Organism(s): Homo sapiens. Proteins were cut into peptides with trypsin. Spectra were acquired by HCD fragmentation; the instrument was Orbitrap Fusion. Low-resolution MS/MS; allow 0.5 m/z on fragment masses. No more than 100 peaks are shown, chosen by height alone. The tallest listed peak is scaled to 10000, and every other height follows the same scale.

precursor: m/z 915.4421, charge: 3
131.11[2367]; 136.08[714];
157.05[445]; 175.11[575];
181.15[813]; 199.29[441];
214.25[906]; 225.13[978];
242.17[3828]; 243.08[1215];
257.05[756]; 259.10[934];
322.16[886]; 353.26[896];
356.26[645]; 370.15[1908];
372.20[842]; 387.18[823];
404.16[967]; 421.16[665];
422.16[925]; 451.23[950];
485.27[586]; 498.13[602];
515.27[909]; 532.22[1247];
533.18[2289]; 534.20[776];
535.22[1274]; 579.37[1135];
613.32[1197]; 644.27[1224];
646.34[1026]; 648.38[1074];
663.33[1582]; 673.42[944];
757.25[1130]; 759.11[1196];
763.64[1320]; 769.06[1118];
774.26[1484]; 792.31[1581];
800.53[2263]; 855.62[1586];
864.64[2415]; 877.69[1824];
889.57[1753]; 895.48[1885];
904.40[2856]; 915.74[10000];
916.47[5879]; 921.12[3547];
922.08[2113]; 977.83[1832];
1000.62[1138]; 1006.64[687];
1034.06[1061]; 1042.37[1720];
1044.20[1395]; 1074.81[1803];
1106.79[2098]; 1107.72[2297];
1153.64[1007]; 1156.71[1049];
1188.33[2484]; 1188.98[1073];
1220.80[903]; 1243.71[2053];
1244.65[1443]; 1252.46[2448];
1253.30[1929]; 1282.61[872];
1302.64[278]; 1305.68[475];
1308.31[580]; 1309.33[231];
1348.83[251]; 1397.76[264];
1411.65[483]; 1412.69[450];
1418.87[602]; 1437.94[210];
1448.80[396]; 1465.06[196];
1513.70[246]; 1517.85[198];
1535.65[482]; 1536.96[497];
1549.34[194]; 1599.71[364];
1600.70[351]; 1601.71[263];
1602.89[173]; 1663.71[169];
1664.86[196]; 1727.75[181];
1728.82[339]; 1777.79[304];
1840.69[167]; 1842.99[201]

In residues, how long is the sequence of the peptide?
It has 22 residues.

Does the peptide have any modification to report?
Yes. Modification entry: oxidation on M21.

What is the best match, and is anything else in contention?
1. LQQYEEIIQSTEEFENALKEM(ox)R | 99%

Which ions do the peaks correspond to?
175.11 = y_1 | 322.16 = y_2 | 451.23 = y_3 | 579.37 = y_4 | 1006.64 = y_8 | 1153.64 = y_9 | 1282.61 = y_10 | 1411.65 = y_11 | 757.25 = y_12(2+) | 1599.71 = y_13 | 800.53 = y_13(2+) | 1727.75 = y_14 | 864.64 = y_14(2+) | 921.12 = y_15(2+) | 977.83 = y_16(2+) | 1042.37 = y_17(2+) | 1106.79 = y_18(2+) | 1188.33 = y_19(2+) | 792.31 = y_19(3+) | 1252.46 = y_20(2+) | 877.69 = y_21(3+) | 242.17 = b_2 | 370.15 = b_3 | 533.18 = b_4 | 904.40 = b_7 | 157.05 = y_1-18 | 225.13 = b_2-17 | 515.27 = b_4-18 | 644.27 = b_5-18 | 774.26 = b_6-17 | 136.08 = imm(Y) | 534.20 = b_4 13C | 1412.69 = y_11 13C | 1600.70 = y_13 13C

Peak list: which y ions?
y1, y2, y3, y4, y8, y9, y10, y11, y12, y13, y14, y15, y16, y17, y18, y19, y20 and y21.